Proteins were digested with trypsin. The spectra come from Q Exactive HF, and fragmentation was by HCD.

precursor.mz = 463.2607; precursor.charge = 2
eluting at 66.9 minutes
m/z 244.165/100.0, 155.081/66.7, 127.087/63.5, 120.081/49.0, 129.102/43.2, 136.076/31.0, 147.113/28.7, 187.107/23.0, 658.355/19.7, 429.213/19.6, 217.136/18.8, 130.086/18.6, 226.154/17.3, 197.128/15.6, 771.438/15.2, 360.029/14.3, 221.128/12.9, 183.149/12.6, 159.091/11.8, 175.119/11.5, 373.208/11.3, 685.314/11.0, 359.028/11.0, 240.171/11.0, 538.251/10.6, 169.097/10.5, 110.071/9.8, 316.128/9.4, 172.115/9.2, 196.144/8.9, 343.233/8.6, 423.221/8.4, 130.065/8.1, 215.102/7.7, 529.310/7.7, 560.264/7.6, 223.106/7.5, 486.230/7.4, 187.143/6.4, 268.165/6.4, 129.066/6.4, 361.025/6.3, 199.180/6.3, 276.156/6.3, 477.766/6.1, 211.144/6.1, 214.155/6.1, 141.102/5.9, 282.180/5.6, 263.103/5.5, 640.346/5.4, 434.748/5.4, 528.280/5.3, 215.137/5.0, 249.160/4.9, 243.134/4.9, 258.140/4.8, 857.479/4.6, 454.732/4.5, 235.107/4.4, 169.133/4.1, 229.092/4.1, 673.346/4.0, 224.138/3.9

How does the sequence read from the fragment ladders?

The neutral mass is 924.507 Da for the 2+ precursor at m/z 463.2607.

y ions in order from the C-terminus, measured from water plus a proton (19.018):
y1 147.113: +128.095 = K
y2 244.165: +97.052 = P
y3 343.233: +99.068 = V
y4 529.310: +186.077 = W
y5 658.355: +129.045 = E
y6 771.438: +113.083 = L/I
Between the last y ion and the whole peptide (MH+): 154.08 = possibly G + P

b ions in order from the N-terminus, measured from a proton (1.007):
b2 155.081: +154.074 = possibly G + P
b3 268.165: +113.084 = L/I

Putting the steps together: <gap 154.074>LEWVPK. This is not a full sequence. Each L may be isoleucine.

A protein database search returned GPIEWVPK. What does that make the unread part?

Gap 154.074 -> GP (154.074)
The peptide's calculated mass is 924.507 Da.

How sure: 99%
Peak labels:
ion	m/z
y2	244.165
b2	155.081
a2	127.087
y1-H2O	129.102
y1	147.113
y5	658.355
internal IEW	429.213
y1-NH3	130.086
y2-H2O	226.154
internal VP	197.128
y6	771.438
internal PI-CO	183.149
Imm-W	159.091
a3	240.171
internal EW	316.128
y3	343.233
y4	529.310
b3	268.165
internal PI	211.144
y5-H2O	640.346
y7(2+)	434.748
internal IEWV	528.280
internal IE-CO	215.137
internal IE	243.134
internal VP-CO	169.133